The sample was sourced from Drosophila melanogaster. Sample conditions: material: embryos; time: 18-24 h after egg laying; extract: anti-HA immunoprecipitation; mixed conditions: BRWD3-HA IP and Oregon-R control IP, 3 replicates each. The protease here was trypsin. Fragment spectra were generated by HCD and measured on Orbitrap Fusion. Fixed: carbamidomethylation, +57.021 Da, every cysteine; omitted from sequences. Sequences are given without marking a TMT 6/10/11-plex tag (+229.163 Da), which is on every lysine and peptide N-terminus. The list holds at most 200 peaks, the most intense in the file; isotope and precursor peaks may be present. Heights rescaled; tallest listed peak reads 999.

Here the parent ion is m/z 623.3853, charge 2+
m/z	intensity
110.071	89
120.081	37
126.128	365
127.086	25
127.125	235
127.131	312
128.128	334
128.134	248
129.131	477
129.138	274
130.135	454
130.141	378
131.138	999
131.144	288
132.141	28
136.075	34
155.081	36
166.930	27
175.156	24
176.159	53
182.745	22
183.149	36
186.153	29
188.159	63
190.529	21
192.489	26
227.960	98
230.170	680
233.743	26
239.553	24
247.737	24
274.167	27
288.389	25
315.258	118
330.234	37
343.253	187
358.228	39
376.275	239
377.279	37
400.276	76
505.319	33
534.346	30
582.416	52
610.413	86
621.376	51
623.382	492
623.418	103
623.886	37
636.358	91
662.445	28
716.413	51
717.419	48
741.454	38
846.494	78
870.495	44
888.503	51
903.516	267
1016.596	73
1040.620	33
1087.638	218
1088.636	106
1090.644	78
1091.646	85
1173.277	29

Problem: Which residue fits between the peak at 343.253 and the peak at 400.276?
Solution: They sit 57.023 apart, and that matches glycine (G) (residue mass 57.021).

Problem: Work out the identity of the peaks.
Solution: [(376.275, "y1 +K"), (505.319, "y2 +E"), (636.358, "y3 +M"), (846.494, "y5 +PI"), (903.516, "y6 +G"), (343.253, "b1 +L"), (400.276, "b2 +G"), (610.413, "b4 +PI"), (741.454, "b5 +M"), (870.495, "b6 +E"), (315.258, "a1"), (582.416, "a4"), (623.382, "parent 2+"), (230.170, "cleaved tag"), (126.128, "tag reporter"), (127.125, "tag reporter"), (127.131, "tag reporter"), (128.128, "tag reporter"), (128.134, "tag reporter"), (129.131, "tag reporter"), (129.138, "tag reporter"), (130.135, "tag reporter"), (130.141, "tag reporter"), (131.138, "tag reporter"), (131.144, "tag reporter"), (132.141, "tag reporter isotope"), (377.279, "y1 isotope"), (623.886, "parent 2+ isotope")]

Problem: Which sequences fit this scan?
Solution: LGPIMEK, probability 98%

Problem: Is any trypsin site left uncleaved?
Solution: Zero.

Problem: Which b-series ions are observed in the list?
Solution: b1, b2, b4, b5 and b6.

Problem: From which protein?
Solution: Large ribosomal subunit protein mL54 (mRpL54, Q8T9B2), residues 44 to 50.

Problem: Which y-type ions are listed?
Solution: y1, y2, y3, y5 and y6.